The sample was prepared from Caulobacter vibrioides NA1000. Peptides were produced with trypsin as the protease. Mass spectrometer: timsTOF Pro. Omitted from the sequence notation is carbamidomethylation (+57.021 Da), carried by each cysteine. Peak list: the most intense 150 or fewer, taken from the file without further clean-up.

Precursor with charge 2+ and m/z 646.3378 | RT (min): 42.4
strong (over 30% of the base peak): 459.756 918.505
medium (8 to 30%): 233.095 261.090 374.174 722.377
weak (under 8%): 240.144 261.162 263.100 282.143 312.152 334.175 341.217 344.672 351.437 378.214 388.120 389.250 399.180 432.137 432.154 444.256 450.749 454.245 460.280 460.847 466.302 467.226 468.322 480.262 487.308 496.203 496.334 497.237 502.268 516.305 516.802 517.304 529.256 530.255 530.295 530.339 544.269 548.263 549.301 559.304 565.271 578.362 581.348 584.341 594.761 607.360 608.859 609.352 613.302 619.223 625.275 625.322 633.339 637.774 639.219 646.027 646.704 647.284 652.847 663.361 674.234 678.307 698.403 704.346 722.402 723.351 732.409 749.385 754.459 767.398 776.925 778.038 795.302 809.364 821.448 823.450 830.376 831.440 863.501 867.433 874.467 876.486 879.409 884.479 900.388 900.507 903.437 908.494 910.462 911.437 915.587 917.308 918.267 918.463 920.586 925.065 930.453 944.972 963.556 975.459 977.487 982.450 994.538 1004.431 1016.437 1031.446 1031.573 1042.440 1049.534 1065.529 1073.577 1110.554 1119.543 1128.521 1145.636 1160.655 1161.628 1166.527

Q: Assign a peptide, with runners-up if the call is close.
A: MEIPVDFATLR
Certainty: 0.99

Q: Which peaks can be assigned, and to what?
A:
- a2+, 233.095
- b2+, 261.090
- int(PVD), 312.152
- b3+, 374.174
- y3+, 389.250
- y8-H2O++, 450.749
- y8++, 459.756
- y4+, 460.280
- y9++, 516.305
- y9++ 13C, 516.802
- y5+, 607.360
- y6+, 722.377
- y7+, 821.448
- y8-H2O+, 900.507
- b8+, 903.437
- y8+, 918.505
- y9+, 1031.573

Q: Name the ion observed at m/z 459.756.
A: The peak at m/z 459.756 is assigned to y8++, which represents the last 8 residues (PVDFATLR), charge 2+.

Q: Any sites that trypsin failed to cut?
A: No.

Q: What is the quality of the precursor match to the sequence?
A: With a calculated m/z of 646.3394, the error comes to -2.4 ppm.